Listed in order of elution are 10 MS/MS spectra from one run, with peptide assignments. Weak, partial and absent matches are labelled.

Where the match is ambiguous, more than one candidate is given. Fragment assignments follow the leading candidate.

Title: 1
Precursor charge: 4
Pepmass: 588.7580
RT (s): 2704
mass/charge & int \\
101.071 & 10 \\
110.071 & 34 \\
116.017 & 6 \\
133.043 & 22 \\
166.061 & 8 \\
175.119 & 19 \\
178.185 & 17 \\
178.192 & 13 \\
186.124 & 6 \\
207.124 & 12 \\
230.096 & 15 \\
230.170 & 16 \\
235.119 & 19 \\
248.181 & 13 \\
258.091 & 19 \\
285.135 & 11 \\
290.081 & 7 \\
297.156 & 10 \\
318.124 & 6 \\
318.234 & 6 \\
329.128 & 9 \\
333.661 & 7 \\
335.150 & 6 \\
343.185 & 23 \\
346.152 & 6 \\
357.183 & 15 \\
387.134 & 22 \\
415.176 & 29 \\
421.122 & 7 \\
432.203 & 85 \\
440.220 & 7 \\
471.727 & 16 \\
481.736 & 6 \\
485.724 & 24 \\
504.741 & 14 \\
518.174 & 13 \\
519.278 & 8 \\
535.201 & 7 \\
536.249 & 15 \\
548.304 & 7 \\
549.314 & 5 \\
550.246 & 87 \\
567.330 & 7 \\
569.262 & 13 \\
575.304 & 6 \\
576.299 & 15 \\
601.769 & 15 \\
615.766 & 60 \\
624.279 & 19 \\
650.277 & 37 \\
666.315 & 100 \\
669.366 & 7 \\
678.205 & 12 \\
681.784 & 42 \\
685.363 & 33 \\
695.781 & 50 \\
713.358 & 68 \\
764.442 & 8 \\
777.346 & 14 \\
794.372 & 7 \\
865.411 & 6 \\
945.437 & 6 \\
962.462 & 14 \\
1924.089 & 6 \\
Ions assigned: [(666.315, "y5"), (550.246, "b7²⁺"), (432.203, "y3"), (713.358, "b4"), (615.766, "b8²⁺"), (695.781, "b9²⁺"), (110.071, "H immonium"), (685.363, "a4"), (415.176, "y3-NH3"), (485.724, "b6²⁺"), (387.134, "internal PC[Carbamidomethyl]E"), (133.043, "C(cam) immonium"), (235.119, "internal HP"), (258.091, "internal PC[Carbamidomethyl]"), (175.119, "y1"), (230.170, "cleaved tag"), (576.299, "b3"), (357.183, "b4²⁺"), (230.096, "internal PC[Carbamidomethyl]-CO"), (777.346, "y6-NH3"), (962.462, "y8"), (518.174, "internal PC[Carbamidomethyl]EM"), (569.262, "y4"), (207.124, "internal HP-CO"), (678.205, "internal PC[Carbamidomethyl]EMC[Carbamidomethyl]"), (285.135, "y4²⁺"), (101.071, "Q immonium"), (297.156, "internal PAQ"), (329.128, "internal C[Carbamidomethyl]PA"), (519.278, "b2"), (290.081, "internal C[Carbamidomethyl]E"), (421.122, "internal C[Carbamidomethyl]EM"), (333.661, "y5²⁺"), (794.372, "y6"), (548.304, "a3"), (318.124, "y2-NH3"), (481.736, "y8²⁺"), (865.411, "y7"), (335.150, "y2"), (945.437, "y8-NH3")]
Match: [TMT6plex]-AW[Dioxidation]GHPC[Carbamidomethyl]EMC[Carbamidomethyl]PAQPHPC[Carbamidomethyl]R
Assignment confidence: probable
From protein: Fibrillin-1 (FBN1, P35555)

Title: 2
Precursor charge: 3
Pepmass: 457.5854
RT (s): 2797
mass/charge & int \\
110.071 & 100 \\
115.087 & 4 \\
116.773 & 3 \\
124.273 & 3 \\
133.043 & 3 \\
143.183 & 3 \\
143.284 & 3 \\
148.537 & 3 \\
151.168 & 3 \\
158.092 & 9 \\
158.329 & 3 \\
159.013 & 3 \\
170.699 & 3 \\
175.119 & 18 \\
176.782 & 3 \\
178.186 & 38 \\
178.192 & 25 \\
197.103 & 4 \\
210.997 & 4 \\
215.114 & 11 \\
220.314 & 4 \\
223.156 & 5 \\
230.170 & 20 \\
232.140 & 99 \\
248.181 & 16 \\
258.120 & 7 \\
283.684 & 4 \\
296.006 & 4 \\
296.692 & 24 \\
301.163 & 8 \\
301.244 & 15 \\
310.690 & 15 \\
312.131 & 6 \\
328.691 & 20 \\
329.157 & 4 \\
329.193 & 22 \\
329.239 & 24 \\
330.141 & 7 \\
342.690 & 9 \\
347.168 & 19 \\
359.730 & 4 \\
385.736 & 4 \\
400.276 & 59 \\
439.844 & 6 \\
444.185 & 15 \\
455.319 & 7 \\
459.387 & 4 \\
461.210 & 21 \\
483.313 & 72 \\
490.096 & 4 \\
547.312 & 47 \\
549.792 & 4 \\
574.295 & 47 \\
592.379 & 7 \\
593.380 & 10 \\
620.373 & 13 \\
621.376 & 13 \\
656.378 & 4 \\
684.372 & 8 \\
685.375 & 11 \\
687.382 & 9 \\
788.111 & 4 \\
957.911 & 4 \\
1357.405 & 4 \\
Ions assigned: [(110.071, "H immonium"), (232.140, "y2"), (483.313, "b3-CH4SO"), (400.276, "b2"), (574.295, "y5"), (547.312, "b3"), (329.239, "b1"), (461.210, "y4"), (230.170, "cleaved tag"), (347.168, "y3"), (175.119, "y1"), (444.185, "y4-NH3"), (301.244, "a1"), (620.373, "b4-CH4SO"), (215.114, "y2-NH3"), (158.092, "y1-NH3"), (687.382, "y6"), (342.690, "b4²⁺"), (684.372, "b4"), (330.141, "y3-NH3"), (329.157, "y3-H2O"), (656.378, "a4")]
Match: [TMT6plex]-VAM[Oxidation]HILNN[Deamidated]GR
Assignment confidence: secure
From protein: Very long-chain specific acyl-CoA dehydrogenase, mitochondrial (ACADVL, P49748)

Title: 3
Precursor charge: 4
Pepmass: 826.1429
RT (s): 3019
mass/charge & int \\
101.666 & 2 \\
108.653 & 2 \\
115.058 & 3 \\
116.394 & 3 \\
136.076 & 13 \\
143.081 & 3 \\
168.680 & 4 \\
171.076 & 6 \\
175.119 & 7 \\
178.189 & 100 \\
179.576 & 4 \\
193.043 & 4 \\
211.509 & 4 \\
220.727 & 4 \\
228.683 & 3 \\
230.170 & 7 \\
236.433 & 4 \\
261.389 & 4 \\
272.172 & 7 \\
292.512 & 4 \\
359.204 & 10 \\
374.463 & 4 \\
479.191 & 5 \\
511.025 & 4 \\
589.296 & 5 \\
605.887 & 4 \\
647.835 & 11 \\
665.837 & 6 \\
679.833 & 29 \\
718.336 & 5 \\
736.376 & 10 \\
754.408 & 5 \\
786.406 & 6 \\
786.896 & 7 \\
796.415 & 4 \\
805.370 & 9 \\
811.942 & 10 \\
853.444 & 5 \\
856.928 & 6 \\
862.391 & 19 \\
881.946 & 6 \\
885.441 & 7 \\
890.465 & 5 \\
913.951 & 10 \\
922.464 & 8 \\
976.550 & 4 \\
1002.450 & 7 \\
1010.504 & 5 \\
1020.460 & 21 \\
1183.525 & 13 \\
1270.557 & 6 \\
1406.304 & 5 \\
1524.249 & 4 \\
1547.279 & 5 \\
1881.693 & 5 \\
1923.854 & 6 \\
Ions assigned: [(679.833, "b10²⁺"), (1020.460, "y10"), (862.391, "y8"), (1183.525, "y11"), (136.076, "Y immonium"), (736.376, "b11²⁺"), (359.204, "y3"), (805.370, "y7"), (786.896, "b12²⁺"), (175.119, "y1"), (230.170, "cleaved tag"), (272.172, "y2"), (1002.450, "y10-H2O"), (1270.557, "y12"), (589.296, "y5"), (718.336, "y6")]
Match: [TMT6plex]-MELERP[Oxidation]GGNEITRGGSTSYGTGSETESPR as its M+1 isotope
Assignment confidence: favoured
Next best: [TMT6plex]-M[Oxidation]ELERPGGNEITRGGSTSYGTGSETESPR as its M+1 isotope (outside chance)
From protein: Fibrinogen alpha chain (FGA, P02671)

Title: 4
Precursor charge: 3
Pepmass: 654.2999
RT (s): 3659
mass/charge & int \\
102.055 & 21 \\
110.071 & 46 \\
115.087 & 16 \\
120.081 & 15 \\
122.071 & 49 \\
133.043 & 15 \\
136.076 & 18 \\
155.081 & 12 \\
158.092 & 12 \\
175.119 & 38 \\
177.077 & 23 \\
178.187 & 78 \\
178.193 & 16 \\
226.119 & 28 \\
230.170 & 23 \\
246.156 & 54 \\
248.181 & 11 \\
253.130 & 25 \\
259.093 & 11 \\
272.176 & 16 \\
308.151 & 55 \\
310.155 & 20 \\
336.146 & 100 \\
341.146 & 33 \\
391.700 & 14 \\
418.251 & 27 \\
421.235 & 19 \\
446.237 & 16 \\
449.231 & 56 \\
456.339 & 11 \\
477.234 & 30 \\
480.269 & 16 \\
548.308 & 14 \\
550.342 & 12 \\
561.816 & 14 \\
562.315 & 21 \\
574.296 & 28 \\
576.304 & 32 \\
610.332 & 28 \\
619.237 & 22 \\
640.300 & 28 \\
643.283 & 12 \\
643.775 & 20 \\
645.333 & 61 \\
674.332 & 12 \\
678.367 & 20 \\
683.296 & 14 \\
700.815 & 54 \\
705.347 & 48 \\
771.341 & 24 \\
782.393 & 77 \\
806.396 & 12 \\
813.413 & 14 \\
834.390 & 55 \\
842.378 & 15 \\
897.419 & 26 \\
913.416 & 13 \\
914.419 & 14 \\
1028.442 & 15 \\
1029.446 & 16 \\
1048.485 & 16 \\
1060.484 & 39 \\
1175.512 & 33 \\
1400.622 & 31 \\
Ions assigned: [(246.156, "y2"), (175.119, "y1"), (418.251, "b2"), (771.341, "y7-H2O"), (230.170, "cleaved tag"), (102.055, "E immonium"), (678.367, "b4"), (136.076, "Y immonium"), (446.237, "y4"), (120.081, "F immonium"), (133.043, "C(cam) immonium"), (158.092, "y1-NH3"), (674.332, "y6")]
Match: [TMT6plex]-STPYEC[Carbamidomethyl]GFDPMSP[Oxidation]AR as its M+1 isotope
Assignment confidence: uncertain
Next best: [TMT6plex]-STPYEC[Carbamidomethyl]GFDPM[Oxidation]SPAR as its M+1 isotope (outside chance)

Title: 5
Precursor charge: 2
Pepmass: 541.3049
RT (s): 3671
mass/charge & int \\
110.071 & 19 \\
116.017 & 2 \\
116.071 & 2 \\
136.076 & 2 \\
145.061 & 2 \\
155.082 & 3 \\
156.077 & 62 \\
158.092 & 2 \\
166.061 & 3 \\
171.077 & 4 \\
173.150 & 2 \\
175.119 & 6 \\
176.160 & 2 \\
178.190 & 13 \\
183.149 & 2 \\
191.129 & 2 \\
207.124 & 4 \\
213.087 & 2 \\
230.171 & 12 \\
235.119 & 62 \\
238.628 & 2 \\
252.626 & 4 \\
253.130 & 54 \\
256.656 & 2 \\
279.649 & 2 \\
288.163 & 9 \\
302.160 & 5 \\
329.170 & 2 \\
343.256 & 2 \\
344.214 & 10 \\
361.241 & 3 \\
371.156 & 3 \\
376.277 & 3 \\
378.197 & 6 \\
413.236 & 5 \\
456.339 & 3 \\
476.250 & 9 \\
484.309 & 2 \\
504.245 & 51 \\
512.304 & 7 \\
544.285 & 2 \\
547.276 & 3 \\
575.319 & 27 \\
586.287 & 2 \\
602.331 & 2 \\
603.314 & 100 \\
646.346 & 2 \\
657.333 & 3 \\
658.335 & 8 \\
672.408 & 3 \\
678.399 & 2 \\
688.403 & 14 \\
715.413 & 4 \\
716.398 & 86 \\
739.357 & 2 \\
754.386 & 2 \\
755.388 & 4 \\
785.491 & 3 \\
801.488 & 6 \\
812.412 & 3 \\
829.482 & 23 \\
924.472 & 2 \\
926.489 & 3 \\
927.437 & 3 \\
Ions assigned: [(603.314, "b3"), (716.398, "b4"), (156.077, "y1"), (235.119, "y2-H2O"), (253.130, "y2"), (504.245, "b2"), (575.319, "a3"), (829.482, "b5"), (110.071, "H immonium"), (688.403, "a4"), (230.171, "cleaved tag"), (344.214, "b1"), (476.250, "a2"), (801.488, "a5"), (586.287, "b3-NH3")]
Match: [TMT6plex]-NC[Carbamidomethyl]VILPH
Assignment confidence: secure
From protein: Glyoxylate reductase/hydroxypyruvate reductase (GRHPR, Q9UBQ7)

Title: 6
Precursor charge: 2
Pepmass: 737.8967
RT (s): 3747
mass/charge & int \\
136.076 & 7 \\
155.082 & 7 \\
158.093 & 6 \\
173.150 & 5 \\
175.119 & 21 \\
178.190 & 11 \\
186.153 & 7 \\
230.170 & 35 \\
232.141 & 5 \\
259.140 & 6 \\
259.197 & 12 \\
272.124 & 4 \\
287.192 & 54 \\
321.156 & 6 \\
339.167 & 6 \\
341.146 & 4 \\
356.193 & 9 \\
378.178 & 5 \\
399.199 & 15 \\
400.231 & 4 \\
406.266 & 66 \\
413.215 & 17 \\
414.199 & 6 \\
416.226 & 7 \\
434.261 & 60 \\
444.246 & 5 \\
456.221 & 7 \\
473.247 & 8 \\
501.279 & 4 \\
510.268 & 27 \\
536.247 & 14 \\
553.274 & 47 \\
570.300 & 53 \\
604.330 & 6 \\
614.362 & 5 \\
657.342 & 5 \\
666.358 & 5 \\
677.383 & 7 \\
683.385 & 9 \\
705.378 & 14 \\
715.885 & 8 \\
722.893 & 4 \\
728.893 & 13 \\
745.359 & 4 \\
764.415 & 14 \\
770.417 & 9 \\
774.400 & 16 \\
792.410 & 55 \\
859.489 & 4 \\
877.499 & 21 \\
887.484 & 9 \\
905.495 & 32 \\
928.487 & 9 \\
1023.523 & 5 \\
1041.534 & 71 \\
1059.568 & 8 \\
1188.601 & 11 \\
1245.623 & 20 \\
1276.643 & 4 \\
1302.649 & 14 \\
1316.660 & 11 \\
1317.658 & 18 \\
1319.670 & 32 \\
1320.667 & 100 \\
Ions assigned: [(1041.534, "y11"), (406.266, "a2"), (434.261, "b2"), (792.410, "b6"), (287.192, "b1"), (570.300, "y6"), (553.274, "y6-NH3"), (230.170, "cleaved tag"), (905.495, "b7"), (877.499, "a7"), (175.119, "y1"), (774.400, "b6-H2O"), (399.199, "y4-NH3"), (705.378, "b5"), (764.415, "a6"), (728.893, "precursor-H2O²⁺"), (259.197, "a1"), (1188.601, "y12"), (887.484, "b7-H2O"), (683.385, "y7"), (770.417, "y8"), (928.487, "y10"), (1059.568, "b9"), (473.247, "y5"), (155.082, "internal PG"), (677.383, "a5"), (456.221, "y5-NH3"), (416.226, "y4"), (604.330, "b4"), (339.167, "internal PGPS"), (158.093, "y1-NH3"), (232.141, "y2"), (666.358, "y7-NH3"), (1023.523, "y11-H2O"), (272.124, "internal P[Oxidation]GT")]
Match: [TMT6plex]-GFP[Oxidation]GTSLPGPSGR
Assignment confidence: probable
From protein: Collagen alpha-1(IV) chain (COL4A1, P02462)

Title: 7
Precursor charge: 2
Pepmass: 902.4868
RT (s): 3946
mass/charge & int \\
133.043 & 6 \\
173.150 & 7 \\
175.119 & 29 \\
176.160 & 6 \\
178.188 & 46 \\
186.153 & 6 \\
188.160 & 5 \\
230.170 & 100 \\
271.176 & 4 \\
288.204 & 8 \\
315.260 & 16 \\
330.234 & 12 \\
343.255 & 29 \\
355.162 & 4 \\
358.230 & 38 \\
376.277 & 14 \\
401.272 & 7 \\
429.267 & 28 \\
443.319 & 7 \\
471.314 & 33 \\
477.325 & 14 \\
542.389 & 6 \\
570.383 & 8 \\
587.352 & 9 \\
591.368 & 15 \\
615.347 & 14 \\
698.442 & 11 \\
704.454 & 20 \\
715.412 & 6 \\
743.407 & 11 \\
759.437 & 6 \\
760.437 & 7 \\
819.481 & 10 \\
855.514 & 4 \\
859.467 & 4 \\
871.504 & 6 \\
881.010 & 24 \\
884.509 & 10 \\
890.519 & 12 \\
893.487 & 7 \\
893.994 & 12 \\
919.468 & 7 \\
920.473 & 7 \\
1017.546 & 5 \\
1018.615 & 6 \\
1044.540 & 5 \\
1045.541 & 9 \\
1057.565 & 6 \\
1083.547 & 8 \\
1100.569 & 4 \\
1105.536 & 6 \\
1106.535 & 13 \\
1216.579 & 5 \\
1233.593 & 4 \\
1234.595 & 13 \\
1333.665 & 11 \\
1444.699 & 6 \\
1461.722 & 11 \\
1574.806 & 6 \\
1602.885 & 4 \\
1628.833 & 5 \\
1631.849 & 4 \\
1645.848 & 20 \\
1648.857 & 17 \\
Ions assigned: [(230.170, "cleaved tag"), (471.314, "b2"), (175.119, "y1"), (343.255, "b1"), (315.260, "a1"), (1234.595, "y11 M+1"), (1106.535, "y10 M+1"), (698.442, "b4"), (884.509, "b6"), (1045.541, "b7 M+1"), (570.383, "b3"), (288.204, "y2"), (443.319, "a2"), (760.437, "y7 M+1"), (920.473, "y8 M+1"), (919.468, "y8"), (759.437, "y7"), (133.043, "C(cam) immonium"), (542.389, "a3"), (1105.536, "y10"), (1044.540, "b7"), (1233.593, "y11"), (271.176, "y2-NH3")]
Match: [TMT6plex]-LQVQGEC[Carbamidomethyl]PTSSVIR as its M+1 isotope
Assignment confidence: secure
From protein: Mitochondrial brown fat uncoupling protein 1 (UCP1, P25874)

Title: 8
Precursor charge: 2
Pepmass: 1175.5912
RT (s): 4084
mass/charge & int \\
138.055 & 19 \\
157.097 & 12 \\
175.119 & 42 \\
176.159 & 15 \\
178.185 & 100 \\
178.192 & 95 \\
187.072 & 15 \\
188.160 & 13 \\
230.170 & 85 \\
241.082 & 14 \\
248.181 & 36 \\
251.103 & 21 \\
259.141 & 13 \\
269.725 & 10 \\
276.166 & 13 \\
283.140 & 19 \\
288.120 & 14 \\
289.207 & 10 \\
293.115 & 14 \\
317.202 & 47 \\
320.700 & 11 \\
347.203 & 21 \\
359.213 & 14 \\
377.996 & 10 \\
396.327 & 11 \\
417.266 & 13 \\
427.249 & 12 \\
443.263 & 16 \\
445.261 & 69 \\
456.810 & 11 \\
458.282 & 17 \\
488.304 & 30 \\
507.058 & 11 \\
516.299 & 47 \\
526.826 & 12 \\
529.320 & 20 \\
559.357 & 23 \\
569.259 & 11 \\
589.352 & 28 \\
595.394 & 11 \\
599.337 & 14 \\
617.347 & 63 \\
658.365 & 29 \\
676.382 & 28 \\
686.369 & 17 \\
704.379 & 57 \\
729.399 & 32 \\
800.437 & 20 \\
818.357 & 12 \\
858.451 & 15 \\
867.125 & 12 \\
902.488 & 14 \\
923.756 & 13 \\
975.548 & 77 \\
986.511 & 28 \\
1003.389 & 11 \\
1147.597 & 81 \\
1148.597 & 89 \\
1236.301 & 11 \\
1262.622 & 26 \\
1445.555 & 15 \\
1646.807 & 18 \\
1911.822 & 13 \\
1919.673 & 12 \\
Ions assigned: [(1148.597, "y11 M+1"), (230.170, "cleaved tag"), (1147.597, "y11"), (975.548, "y9"), (445.261, "b2"), (617.347, "b4"), (704.379, "b5"), (516.299, "b3"), (317.202, "b1"), (175.119, "y1"), (488.304, "a3"), (589.352, "a4"), (676.382, "a5"), (986.511, "b8"), (1262.622, "y12"), (559.357, "y5"), (347.203, "y3"), (283.140, "internal PGQ"), (686.369, "b5-H2O"), (443.263, "y4-NH3"), (858.451, "b7"), (599.337, "b4-H2O"), (417.266, "a2"), (259.141, "y2-NH3"), (276.166, "y2"), (427.249, "b2-H2O"), (289.207, "a1")]
Match: [TMT6plex]-SQATSPGQTN[Deamidated]GDSSLEVLATR as its M+1 isotope
Assignment confidence: probable
From protein: PDZ and LIM domain protein 2 (PDLIM2, Q96JY6)

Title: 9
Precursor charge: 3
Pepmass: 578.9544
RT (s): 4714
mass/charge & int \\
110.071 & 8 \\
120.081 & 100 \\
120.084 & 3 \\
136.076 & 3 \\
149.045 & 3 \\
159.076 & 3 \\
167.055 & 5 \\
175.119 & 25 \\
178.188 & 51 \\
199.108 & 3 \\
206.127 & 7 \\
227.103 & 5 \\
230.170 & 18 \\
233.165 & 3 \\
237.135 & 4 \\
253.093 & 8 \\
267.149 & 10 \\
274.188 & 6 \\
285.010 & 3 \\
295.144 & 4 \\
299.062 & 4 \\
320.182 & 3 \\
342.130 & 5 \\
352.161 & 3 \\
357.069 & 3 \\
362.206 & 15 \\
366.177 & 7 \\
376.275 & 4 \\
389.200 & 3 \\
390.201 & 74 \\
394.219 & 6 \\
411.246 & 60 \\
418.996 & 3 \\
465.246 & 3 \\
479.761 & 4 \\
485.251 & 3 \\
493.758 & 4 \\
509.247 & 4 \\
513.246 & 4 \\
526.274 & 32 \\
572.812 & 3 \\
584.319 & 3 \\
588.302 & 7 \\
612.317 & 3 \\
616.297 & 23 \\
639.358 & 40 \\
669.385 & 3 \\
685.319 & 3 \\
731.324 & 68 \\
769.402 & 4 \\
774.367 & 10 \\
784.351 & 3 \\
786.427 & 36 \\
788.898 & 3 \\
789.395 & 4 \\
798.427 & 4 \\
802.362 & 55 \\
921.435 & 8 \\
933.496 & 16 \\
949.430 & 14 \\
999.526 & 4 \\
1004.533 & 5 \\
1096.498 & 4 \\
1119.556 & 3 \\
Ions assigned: [(120.081, "F immonium"), (390.201, "b1"), (731.324, "b4"), (411.246, "y3"), (802.362, "b5"), (639.358, "y5"), (786.427, "y6"), (526.274, "y4"), (175.119, "y1"), (616.297, "b3"), (230.170, "cleaved tag"), (933.496, "y7"), (362.206, "a1"), (949.430, "b6"), (774.367, "a5"), (267.149, "internal FF-CO"), (110.071, "H immonium"), (921.435, "a6"), (253.093, "internal DH"), (588.302, "a3"), (206.127, "y3²⁺"), (366.177, "internal LDH"), (274.188, "y2"), (394.219, "y3-NH3"), (342.130, "internal PEN[Deamidated]"), (1004.533, "y8"), (227.103, "internal PE"), (295.144, "internal FF"), (769.402, "y6-NH3"), (513.246, "internal FLDH"), (1096.498, "b7"), (509.247, "y4-NH3"), (237.135, "internal HV"), (784.351, "b5-H2O"), (1119.556, "y9"), (352.161, "internal DHV"), (320.182, "y5²⁺"), (199.108, "internal PE-CO"), (465.246, "internal LDHV")]
Match: [TMT6plex]-C[Carbamidomethyl]PEN[Deamidated]AFFLDHVR
Assignment confidence: secure
From protein: Unconventional myosin-Ic (MYO1C, O00159)

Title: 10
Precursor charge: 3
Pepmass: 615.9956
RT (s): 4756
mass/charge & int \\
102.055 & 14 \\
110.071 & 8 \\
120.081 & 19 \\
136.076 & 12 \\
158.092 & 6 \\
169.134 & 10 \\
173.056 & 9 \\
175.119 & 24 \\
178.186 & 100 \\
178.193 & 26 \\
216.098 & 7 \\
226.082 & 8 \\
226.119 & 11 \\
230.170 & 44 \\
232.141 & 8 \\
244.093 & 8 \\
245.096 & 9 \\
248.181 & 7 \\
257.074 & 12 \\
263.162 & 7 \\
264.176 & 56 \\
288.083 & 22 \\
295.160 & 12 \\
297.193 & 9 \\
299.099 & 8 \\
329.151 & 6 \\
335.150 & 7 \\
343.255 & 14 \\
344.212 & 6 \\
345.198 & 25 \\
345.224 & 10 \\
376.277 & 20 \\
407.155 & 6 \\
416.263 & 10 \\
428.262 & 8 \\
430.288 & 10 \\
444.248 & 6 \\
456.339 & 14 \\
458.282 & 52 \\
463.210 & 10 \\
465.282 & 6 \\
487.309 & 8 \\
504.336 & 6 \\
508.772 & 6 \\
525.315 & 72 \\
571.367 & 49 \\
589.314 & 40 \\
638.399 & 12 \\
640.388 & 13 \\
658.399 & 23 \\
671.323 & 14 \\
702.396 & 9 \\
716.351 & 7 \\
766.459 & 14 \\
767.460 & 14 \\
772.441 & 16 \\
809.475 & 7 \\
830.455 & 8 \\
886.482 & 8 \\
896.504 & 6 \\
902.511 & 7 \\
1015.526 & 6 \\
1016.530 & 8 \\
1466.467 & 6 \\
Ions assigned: [(525.315, "y5-CH4SO"), (458.282, "b2"), (571.367, "b3"), (230.170, "cleaved tag"), (589.314, "y5"), (345.198, "b1"), (175.119, "y1"), (658.399, "b4"), (772.441, "b5"), (102.055, "E immonium"), (767.460, "y7-CH4SO M+1"), (766.459, "y7-CH4SO"), (640.388, "b4-H2O"), (638.399, "y6-CH4SO"), (295.160, "y5²⁺"), (345.224, "y3"), (430.288, "a2"), (702.396, "y6"), (886.482, "b6"), (830.455, "y7"), (1016.530, "b7 M+1"), (428.262, "y4-CH4SO"), (232.141, "y2"), (263.162, "y5-CH4SO²⁺"), (158.092, "y1-NH3"), (1015.526, "b7")]
Match: [TMT6plex]-DLISNNEQLPM[Oxidation]LGR as its M+1 isotope
Assignment confidence: favoured
Next best: [TMT6plex]-DLISNNEQLP[Oxidation]MLGR as its M+1 isotope (outside chance)
From protein: HLA class II histocompatibility antigen gamma chain (CD74, P04233)

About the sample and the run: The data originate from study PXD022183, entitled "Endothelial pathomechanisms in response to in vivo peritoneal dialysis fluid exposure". The sample was prepared from Homo sapiens. Micro-dissected arteriolar rings lysed in urea/thiourea/CHAPS buffer, FASP tryptic digestion, TMT 10-plex labelling, pooled, high-pH reverse-phase offline fractionation, low-pH nano-LC-MS/MS with data-dependent top-15 HCD on Orbitrap. Protease: trypsin. Spectra were acquired by HCD fragmentation; the instrument was Q Exactive.